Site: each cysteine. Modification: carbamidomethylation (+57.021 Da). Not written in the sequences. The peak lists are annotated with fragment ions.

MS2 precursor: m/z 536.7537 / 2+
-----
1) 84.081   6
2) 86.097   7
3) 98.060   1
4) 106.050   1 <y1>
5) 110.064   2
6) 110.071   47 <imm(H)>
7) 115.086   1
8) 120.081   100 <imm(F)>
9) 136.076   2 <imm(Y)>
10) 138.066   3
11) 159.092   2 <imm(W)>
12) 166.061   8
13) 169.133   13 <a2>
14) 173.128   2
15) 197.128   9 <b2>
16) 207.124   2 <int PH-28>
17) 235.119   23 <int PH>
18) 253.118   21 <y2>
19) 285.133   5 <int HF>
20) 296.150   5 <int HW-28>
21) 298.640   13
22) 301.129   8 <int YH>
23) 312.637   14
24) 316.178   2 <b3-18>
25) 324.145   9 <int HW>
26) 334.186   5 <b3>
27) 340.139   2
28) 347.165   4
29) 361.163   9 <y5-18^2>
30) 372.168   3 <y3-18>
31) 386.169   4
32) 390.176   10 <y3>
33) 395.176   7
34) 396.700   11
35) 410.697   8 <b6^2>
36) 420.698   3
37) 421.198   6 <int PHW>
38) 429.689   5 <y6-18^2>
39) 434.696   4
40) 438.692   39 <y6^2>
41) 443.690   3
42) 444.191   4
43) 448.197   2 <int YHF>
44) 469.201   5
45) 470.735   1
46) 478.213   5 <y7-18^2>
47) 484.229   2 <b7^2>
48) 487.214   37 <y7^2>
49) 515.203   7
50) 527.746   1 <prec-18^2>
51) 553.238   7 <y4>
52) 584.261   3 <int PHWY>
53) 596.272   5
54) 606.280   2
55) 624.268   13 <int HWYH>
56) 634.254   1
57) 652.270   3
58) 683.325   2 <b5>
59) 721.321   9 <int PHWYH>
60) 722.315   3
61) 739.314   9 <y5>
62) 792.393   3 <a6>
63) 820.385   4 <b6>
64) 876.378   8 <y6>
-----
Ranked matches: {"VPHWYHFS": "high"}
Modified residues: none
Precursor mass error: +0.2 ppm
Bond coverage: 7 of 7
Measured neutral mass: 1071.493 Da
Residues the ladder does not order: none

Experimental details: Sample: Homo sapiens. The sample: method: label-free. The technique used to fragment the peptides was HCD.